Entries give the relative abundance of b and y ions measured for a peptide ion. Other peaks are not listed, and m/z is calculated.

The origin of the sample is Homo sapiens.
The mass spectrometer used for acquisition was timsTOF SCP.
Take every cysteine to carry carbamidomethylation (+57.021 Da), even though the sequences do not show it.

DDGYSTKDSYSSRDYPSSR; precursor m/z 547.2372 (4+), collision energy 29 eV
231.061  45% b2+
349.183  34% y3+
446.236  44% y4+
527.749  49% y9++
609.281  57% y10++
609.299  84% y5+
652.797  75% y11++
710.310  100% y12++
774.358  52% y13++
824.882  59% y14++

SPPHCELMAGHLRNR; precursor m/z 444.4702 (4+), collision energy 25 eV
376.717  71% y6++
412.236  84% y7++
477.756  83% y8++
534.298  46% y9++
598.819  94% y10++
678.835  100% y11++
695.406  64% y5+
747.364  65% y12++

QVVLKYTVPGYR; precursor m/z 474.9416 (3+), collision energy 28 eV
327.203  36% b3+
395.204  48% y3+
492.257  100% y4+
492.269  90% y8++
543.321  74% b10++
591.325  52% y5+
692.373  25% y6+
731.445  52% b6+
855.436  33% y7+

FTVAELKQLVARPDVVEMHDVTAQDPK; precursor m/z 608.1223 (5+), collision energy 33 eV
244.166  91% y2+
348.192  100% b3+
558.288  56% y5+
571.269  60% y10++
659.336  63% y6+
758.404  66% y7+
873.431  61% y8+
954.468  56% y17++
1010.490  65% y9+
1060.544  39% y19++

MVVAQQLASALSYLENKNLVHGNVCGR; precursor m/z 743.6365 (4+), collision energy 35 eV
231.116  38% b2+
232.140  41% y2+
330.185  78% b3+
392.171  100% y3+
400.185  99% y7++
401.222  47% b4+
491.239  19% y4+
563.283  38% y10++
605.282  54% y5+
657.339  61% b6+
662.304  84% y6+
748.873  53% y13++
799.363  38% y7+
805.415  72% y14++
841.460  84% b8+
886.947  53% y15++
898.431  9% y8+
930.463  57% y16++
1066.039  33% y19++
1087.088  32% b20++
1101.558  66% y20++
1199.645  8% b12+

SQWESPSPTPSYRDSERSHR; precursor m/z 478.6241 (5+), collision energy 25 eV
386.196  70% y6++
399.210  28% y3+
402.177  94% b3+
443.710  100% y7++
531.220  42% b4+
618.252  39% b5+
695.335  67% y11++
771.386  37% y6+

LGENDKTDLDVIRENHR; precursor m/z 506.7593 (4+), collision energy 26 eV
312.178  47% y2+
426.221  47% y3+
437.201  72% b8++
462.262  100% y7++
519.776  83% y8++
529.225  9% b5+
555.263  45% y4+
576.318  45% y9++
633.831  30% y10++
684.355  43% y11++
711.365  7% y5+
748.402  40% y12++
862.937  64% y14++
1101.506  38% b10+

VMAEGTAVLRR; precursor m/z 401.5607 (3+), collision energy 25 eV
386.743  64% y7++
444.304  13% y3+
451.264  30% y8++
486.783  100% y9++
543.373  30% y4+
552.303  24% y10++
614.410  44% y5+
772.479  37% y7+
901.521  5% y8+
972.559  24% y9+